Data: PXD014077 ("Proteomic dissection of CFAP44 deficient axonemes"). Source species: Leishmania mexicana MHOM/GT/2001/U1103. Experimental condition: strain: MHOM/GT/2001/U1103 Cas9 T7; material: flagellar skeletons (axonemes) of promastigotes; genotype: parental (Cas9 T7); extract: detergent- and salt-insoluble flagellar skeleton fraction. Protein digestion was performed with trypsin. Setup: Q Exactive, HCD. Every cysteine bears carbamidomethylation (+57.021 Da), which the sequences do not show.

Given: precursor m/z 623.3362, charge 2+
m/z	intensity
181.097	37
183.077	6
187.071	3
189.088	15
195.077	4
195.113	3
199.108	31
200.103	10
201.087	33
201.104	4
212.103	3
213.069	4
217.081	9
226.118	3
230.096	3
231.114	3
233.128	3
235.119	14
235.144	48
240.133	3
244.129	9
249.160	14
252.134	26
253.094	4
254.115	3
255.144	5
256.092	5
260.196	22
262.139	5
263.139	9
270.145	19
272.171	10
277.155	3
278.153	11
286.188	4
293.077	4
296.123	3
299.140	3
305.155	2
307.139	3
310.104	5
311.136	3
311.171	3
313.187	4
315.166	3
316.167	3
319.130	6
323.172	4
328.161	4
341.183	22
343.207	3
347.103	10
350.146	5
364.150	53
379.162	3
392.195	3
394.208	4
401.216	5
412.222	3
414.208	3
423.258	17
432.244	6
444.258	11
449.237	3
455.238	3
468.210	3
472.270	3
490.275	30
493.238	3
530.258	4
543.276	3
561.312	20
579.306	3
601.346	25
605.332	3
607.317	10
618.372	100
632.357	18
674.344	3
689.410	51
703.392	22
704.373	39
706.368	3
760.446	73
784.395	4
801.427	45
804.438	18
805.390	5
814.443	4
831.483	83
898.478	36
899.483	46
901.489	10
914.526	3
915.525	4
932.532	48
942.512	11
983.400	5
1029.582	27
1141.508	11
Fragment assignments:
y(5)	618.372
y(8)	831.483
y(7)	760.446
y(6)	689.410
y(9)	932.532
y(10)	1029.582
internal PTA-18	252.134
y(5)-17	601.346
internal PTAA	341.183
internal PTA	270.145
a(2)	189.088
b(2)	217.081
internal TAA	244.129
y(2)-17	286.188
b(5)-18	468.210
y(9)-18	914.526
internal PAFR	472.270
internal AAP	240.133
internal PTAAA	412.222
internal PAF	316.167
internal TAA-18	226.118
internal TAAA	315.166
internal AAAP	311.171
b(3)-18	296.123
First choice: DTPTAAAPAFRK
Conf.: 0.99
Mods: none; Calculated monoisotopic mass: 1244.6513 Da; Error: +5.2 ppm; Bond coverage: 6 of 11; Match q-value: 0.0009; Source protein: Uncharacterized protein (LMXM_14_0120, E9APK6); Location: 262-273; Protein's organism: Leishmania mexicana; Stretches of unproven order: D1-T2, P8-K12